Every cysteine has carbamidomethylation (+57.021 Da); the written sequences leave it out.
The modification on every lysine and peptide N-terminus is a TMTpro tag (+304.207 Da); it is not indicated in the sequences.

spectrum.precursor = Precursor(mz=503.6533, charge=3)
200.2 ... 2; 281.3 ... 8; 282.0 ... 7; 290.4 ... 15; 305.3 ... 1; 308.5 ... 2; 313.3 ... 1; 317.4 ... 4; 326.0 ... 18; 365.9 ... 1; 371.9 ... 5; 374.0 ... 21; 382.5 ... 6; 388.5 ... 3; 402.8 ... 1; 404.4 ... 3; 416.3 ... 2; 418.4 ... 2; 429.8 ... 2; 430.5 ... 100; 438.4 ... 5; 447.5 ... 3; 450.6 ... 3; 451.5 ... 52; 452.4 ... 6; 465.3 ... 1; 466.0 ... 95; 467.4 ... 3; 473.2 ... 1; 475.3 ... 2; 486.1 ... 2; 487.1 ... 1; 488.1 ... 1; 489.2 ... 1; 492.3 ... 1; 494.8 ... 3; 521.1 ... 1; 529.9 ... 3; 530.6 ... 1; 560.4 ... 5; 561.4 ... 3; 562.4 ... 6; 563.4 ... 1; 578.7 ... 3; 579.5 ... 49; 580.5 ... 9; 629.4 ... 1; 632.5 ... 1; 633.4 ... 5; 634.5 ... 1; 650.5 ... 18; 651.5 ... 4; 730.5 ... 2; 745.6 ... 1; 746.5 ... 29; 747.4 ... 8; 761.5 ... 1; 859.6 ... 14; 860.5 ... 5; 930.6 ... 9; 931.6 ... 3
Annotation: 290.4 (y_2^2), 326.0 (y_3^2), 374.0 (b_4^2), 382.5 (y_4^2), 430.5 (b_5^2), 451.5 (y_1), 452.4 (y_1 13C), 466.0 (b_6^2), 475.3 (y_5^2), 529.9 (b_7^2), 560.4 (b_3), 562.4 (y_2-17), 563.4 (y_2-17 13C), 579.5 (y_2), 580.5 (y_2 13C), 633.4 (y_3-17), 634.5 (y_3-17 13C), 650.5 (y_3), 651.5 (y_3 13C), 746.5 (b_4), 747.4 (b_4 13C), 859.6 (b_5), 860.5 (b_5 13C), 930.6 (b_6), 931.6 (b_6 13C)
Best hit: IAAWLAQK (99%)
PTMs: only the fixed ones | Calculated mass: 1507.9372 Da | Precursor error: +0.6 ppm | Matched intensity: 85% | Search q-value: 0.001

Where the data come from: Species: Rattus norvegicus. Sample details: material: neurointermediate lobe of pituitary; strain: Sprague Dawley; fraction: 12. Digestion: trypsin. Spectra were recorded on Orbitrap Fusion Lumos using CID fragmentation. MS2 resolution: low (0.5 m/z tolerance).